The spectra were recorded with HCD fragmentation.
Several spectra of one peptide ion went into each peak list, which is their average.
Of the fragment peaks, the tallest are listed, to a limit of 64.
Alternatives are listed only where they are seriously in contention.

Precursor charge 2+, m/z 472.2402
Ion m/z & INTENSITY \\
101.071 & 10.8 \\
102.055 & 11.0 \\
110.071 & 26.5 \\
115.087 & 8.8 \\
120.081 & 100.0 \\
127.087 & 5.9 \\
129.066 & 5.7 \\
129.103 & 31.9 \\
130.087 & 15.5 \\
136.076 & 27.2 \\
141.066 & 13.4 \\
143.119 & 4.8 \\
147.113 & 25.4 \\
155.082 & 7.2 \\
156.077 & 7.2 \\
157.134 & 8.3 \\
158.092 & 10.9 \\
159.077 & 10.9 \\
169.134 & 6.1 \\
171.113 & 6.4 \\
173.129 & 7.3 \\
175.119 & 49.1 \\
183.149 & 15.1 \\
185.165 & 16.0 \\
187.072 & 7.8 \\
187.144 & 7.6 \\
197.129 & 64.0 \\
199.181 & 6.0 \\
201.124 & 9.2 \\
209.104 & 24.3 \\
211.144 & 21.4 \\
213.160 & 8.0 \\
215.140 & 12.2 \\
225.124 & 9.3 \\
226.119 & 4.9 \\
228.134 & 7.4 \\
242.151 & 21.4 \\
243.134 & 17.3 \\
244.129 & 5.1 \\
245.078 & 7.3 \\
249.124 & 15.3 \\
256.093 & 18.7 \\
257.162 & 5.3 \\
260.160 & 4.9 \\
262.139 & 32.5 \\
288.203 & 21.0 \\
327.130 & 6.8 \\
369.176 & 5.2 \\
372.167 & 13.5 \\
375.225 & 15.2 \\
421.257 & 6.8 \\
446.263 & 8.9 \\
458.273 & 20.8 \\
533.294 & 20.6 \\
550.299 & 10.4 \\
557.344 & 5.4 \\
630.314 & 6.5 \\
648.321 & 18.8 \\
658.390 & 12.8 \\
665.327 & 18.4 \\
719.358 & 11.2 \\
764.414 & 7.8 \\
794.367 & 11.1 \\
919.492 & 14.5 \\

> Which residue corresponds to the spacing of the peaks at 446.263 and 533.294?
The step is 87.031; serine (S) has residue mass 87.032 and matches it.

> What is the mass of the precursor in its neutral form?
942.466 Da. Working: subtract the proton mass 1.00728 from the m/z, then multiply by 2.

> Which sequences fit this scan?
Q(-17.03)LADSALDK
Probability: 99%

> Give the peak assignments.
147.113 -> y1+; 262.139 -> y2+; 375.225 -> y3+; 446.263 -> y4+; 533.294 -> y5+; 648.321 -> y6+; 719.358 -> y7+; 225.124 -> b2+; 129.103 -> y1-H2O+; 130.087 -> y1-NH3+; 244.129 -> y2-H2O+; 630.314 -> y6-H2O+; 197.129 -> a2+

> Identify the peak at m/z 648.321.
At m/z 648.321 the ion is y6+, which denotes the last 6 residues (DSALDK), charge 1+.

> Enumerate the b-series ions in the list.
b2.